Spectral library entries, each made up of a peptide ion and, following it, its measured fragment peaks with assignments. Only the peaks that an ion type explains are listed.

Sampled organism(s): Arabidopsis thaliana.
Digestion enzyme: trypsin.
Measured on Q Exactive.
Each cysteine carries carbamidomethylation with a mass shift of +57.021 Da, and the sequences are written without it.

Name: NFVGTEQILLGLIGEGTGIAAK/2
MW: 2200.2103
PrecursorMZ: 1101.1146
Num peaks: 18
361.187 139 b3
459.300 80 y5
617.367 121 y7
746.398 62 y8
759.341 45 b7-NH3
776.362 50 b7
803.426 518 y9
872.427 52 b8-NH3
889.445 86 b8
916.513 308 y10
1002.521 83 b9
1029.595 86 y11
1086.619 999 y12
1199.699 626 y13
1312.788 911 y14
1425.869 228 y15
1553.924 302 y16
1841.050 511 y19
Match confidence: confident

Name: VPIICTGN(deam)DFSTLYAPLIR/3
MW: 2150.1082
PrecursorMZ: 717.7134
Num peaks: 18
481.312 52 y4-NH3
555.331 58 a5
569.377 308 y5
583.330 67 b5
684.371 52 b6
732.443 999 y6
741.399 60 b7
845.526 222 y7
856.430 35 b8
946.577 153 y8
953.444 19 b9-H2O
971.454 500 b9
1033.611 102 y9
1090.527 20 a10
1118.523 169 b10
1187.543 152 b11-H2O
1288.586 268 b12-H2O
1306.603 72 b12
Match confidence: confident